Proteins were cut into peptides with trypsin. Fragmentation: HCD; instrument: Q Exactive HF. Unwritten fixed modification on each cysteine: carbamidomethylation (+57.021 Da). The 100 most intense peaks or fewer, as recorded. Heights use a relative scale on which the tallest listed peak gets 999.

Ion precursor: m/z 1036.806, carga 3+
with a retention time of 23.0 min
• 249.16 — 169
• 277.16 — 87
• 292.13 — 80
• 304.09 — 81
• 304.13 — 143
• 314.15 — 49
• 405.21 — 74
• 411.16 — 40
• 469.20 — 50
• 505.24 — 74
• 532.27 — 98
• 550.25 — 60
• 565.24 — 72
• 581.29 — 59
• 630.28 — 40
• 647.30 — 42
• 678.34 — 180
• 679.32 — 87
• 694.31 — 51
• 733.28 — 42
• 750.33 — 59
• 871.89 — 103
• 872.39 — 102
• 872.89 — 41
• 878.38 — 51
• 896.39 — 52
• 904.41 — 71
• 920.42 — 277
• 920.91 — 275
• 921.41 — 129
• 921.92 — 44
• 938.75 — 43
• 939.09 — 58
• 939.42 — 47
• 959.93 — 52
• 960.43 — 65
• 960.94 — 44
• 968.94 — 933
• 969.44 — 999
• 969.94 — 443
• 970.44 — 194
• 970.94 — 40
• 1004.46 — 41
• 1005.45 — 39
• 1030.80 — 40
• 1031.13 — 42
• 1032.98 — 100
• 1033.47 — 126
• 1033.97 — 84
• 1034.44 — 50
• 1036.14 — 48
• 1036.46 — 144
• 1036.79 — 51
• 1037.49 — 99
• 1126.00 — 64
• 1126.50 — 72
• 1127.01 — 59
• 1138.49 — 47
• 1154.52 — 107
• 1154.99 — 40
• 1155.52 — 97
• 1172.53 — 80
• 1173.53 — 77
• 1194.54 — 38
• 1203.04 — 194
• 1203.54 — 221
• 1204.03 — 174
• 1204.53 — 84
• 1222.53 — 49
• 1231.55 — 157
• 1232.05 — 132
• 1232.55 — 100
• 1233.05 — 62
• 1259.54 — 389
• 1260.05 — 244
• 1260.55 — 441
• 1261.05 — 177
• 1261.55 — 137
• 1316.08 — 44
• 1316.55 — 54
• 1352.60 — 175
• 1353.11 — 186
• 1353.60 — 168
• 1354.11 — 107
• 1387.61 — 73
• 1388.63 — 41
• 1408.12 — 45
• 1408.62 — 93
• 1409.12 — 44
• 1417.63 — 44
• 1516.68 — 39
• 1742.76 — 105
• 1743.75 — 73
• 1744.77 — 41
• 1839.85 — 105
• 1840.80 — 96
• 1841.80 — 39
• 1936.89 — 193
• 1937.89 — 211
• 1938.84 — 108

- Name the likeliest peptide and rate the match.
  LYQGQGGPGGEGAPPPEEKPEEEQDRDEL
How sure: 99%

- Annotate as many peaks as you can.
  a2 (249.16), b2 (277.16), internal YQ (292.13), internal QGQ (314.15), b3 (405.21), internal PGGEGA (469.20), y4 (532.27), internal PPPEE (550.25), internal PPEEK (581.29), y10^2+ (630.28), b6 (647.30), internal PPPEEK (678.34), y11^2+ (694.31), y12-NH3^2+ (750.33), y14^2+ (871.89), y14^2+ isotope (872.39), y7 (904.41), y15^2+ (920.42), y15^2+ isotope (920.91), y15^2+ 2nd isotope (921.41), y15^2+ 3rd isotope (921.92), y16-H2O^2+ (959.93), y16-H2O^2+ isotope (960.43), y16-H2O^2+ 2nd isotope (960.94), y16^2+ (968.94), y16^2+ isotope (969.44), y16^2+ 2nd isotope (969.94), y16^2+ 3rd isotope (970.44), y17^2+ (1004.46), precursor-H2O^3+ (1030.80), precursor-H2O^3+ isotope (1031.13), y18^2+ (1032.98), y20^2+ (1126.00), y20^2+ isotope (1126.50), y20^2+ 2nd isotope (1127.01), y21^2+ (1154.52), b13 (1172.53), b13 isotope (1173.53), y22-NH3^2+ (1194.54), y22^2+ (1203.04), y22^2+ isotope (1203.54), y23-H2O^2+ (1222.53), b24^2+ (1231.55), b24^2+ isotope (1232.05), b24^2+ 2nd isotope (1232.55), b24^2+ 3rd isotope (1233.05), y10 (1259.54), y10 isotope (1260.55), y10 2nd isotope (1261.55), y26^2+ (1352.60), y26^2+ isotope (1353.11), y26^2+ 2nd isotope (1353.60), y11 (1387.61), y12 (1516.68), y14 (1742.76), y15 (1839.85), y16 (1936.89), y16 isotope (1937.89)

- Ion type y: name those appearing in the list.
  y4, y7, y10, y11, y12, y14, y15, y16, y17, y18, y20, y21, y22 and y26.

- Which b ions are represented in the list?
  b2, b3, b6, b13 and b24.

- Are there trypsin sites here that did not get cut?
  Missed after R26; count 1.